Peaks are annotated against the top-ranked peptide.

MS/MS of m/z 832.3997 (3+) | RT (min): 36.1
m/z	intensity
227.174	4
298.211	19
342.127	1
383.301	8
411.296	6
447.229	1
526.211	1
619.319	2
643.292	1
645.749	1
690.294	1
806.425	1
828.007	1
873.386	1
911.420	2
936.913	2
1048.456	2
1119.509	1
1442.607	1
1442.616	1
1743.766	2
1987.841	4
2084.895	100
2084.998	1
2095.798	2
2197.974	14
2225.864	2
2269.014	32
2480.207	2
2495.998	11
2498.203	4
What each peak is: {"b2": 227.174, "b3": 298.211, "int PDE": 342.127, "a4": 383.301, "b4": 411.296, "y4": 447.229, "y6": 619.319, "int PDETTV": 643.292, "y8": 911.420, "y16++": 936.913, "y10": 1119.509, "y12": 1442.616, "y15": 1743.766, "y17": 1987.841, "y18": 2084.895, "y19": 2197.974, "y20": 2269.014}
Match: LIALPDETTVYC[+57.0215]AHEYTASNAR
How sure: very high, 99%
Error: -1.0 ppm | Matched intensity: 86% | Precursor neutral mass: 2494.177 Da | Residues the ladder does not order: T8-V10, Y11-C12, A13-H14, E15-Y16, T17-A18, S19-R22

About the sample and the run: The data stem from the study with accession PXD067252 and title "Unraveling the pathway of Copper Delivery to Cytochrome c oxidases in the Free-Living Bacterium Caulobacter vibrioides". This one is from Caulobacter vibrioides NA1000. Enzyme used for proteolysis: trypsin. The mass spectrometer was timsTOF Pro.